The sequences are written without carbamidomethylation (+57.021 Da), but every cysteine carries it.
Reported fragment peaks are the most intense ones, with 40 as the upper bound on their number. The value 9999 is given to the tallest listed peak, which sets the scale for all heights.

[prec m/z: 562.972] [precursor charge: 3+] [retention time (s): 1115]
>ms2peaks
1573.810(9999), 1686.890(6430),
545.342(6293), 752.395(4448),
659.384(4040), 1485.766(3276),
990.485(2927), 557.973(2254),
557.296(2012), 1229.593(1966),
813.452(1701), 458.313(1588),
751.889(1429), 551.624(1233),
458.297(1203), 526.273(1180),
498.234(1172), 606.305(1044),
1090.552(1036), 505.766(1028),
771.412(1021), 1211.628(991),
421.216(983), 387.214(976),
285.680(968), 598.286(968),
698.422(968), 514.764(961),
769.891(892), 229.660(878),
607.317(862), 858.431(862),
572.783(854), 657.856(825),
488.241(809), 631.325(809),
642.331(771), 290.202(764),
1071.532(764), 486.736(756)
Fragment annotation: 458.313 is y(4) | 229.660 is y(4)^2 | 545.342 is y(5) +S | 659.384 is y(6) +N | 990.485 is y(9) +DSE | 751.889 is y(14)^2 | 1573.810 is y(15) +A | 514.764 is b(10)^2 | 1229.593 is b(12) +NS | 771.412 is y(7)-17 | 858.431 is y(8)-17 | 486.736 is y(9)-18^2 | 1071.532 is y(10)-18 | 1485.766 is y(14)-17 | 505.766 is b(10)-18^2 | 606.305 is b(12)-18^2 | 557.296 is p-17^3
Proposed peptide: LAGDKLVDSENSVAIR, probability 0.90
Mods: none; Chemical formula: C71H123N21O26; Intensity explained: 55%; Backbone bonds with an ion: 6 of 15; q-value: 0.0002; Precursor neutral mass: 1685.894 Da; Residues whose order the peaks leave open: G3-V7, D8-E10, V13-R16

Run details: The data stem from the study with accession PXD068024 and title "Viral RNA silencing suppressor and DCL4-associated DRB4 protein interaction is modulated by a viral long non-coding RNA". The sample was obtained from Nicotiana benthamiana. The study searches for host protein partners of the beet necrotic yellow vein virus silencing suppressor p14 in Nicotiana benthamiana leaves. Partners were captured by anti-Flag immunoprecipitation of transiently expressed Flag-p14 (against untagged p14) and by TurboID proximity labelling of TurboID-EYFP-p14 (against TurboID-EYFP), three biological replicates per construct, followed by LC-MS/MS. The sample: material: leaf; treatment: TurboID-EYFP-p14 (bait); extract: streptavidin enrichment of biotinylated proteins; dose: 200 µM biotin; time: 40 h post-infiltration plus 6 h biotin; method: timsTOF Pro 2, DDA. Proteolytic enzyme: trypsin.